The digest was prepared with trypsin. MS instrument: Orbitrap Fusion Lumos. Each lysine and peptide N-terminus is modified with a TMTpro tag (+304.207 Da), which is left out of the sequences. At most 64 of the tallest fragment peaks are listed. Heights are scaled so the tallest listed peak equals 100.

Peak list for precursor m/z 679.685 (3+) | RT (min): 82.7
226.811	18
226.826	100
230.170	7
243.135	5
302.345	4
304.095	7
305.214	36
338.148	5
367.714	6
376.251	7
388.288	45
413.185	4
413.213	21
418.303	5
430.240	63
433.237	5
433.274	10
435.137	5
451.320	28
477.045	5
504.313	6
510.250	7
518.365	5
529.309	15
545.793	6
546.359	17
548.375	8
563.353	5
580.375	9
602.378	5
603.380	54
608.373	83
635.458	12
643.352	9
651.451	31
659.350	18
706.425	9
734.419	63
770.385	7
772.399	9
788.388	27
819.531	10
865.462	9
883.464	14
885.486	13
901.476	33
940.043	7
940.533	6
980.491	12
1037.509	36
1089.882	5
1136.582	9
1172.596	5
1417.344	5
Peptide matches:
1. AGLGMM(ox)DGVLENVPSAR - 55%
2. AGLGMMDGVLENVP(ox)SAR - 45%
Measured neutral mass: 2036.033 Da
Identified fragments (top candidate):
mz,ion
305.214,intact tag
376.251,b1
413.213,y4-NH3
430.240,y4
433.274,b2
518.365,a3
529.309,y5
546.359,b3
603.380,b4
643.352,y6
706.425,a5
734.419,b5
772.399,y7
885.486,y8